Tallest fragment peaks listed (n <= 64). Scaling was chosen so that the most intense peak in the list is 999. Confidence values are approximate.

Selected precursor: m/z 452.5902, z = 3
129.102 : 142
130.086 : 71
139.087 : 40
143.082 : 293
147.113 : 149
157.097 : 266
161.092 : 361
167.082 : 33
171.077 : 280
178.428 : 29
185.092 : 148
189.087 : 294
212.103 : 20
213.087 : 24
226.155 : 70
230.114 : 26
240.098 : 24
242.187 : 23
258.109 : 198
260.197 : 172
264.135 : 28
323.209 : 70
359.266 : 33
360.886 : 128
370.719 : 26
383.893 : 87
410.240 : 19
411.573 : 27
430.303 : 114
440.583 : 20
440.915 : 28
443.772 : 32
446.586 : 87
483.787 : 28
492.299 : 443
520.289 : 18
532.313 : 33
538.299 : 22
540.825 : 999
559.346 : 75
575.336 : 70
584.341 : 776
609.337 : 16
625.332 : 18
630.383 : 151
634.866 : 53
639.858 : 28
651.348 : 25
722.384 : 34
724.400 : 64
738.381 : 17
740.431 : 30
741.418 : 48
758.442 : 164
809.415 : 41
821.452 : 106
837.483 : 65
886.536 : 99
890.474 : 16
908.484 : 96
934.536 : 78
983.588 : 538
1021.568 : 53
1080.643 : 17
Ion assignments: 147.113 (y1+ +K); 260.197 (y2+ +L); 359.266 (y3+ +V); 430.303 (y4+ +A); 559.346 (y5+ +E); 630.383 (y6+ +A); 758.442 (y7+ +Q); 886.536 (y8+ +K); 443.772 (y8++); 983.588 (y9+ +P); 492.299 (y9++); 1080.643 (y10+ +P); 540.825 (y10++); 360.886 (y10+++); 584.341 (y11++ +S); 634.866 (y12++ +T); 189.087 (b2+ +ST); 129.102 (y1-H2O+); 130.086 (y1-NH3+); 242.187 (y2-H2O+); 740.431 (y7-H2O+); 741.418 (y7-NH3+); 370.719 (y7-H2O++); 483.787 (y9-NH3++); 532.313 (y10-NH3++); 575.336 (y11-H2O++); 171.077 (b2-H2O+); 258.109 (b3-H2O+); 161.092 (a2+); 446.586 (p-H2O+++); 157.097 (int(SP-CO)); 167.082 (int(SP-H2O)); 185.092 (int(SP)); 226.155 (int(PK)); 323.209 (int(PPK)); 410.240 (int(SPPK)); 625.332 (int(PKQAEA)); 651.348 (int(PPKQAE))
Best candidate: STSPPKQAEAVLK
Est. probability: 0.99
Close rivals: none close
Elemental formula: C59H102N16O20
Theoretical neutral mass: 1354.7456 Da
Share of listed intensity explained: 83%
Bonds covered: 12 of 12
Protein's organism: Homo sapiens
Precursor neutral mass: 1354.749 Da

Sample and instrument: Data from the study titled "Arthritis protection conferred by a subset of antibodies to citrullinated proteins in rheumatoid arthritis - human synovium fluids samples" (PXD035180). The biological source of the sample is Homo sapiens. The proteins underwent trypsin digestion. Acquisition details: instrument Orbitrap Fusion Lumos, fragmentation HCD.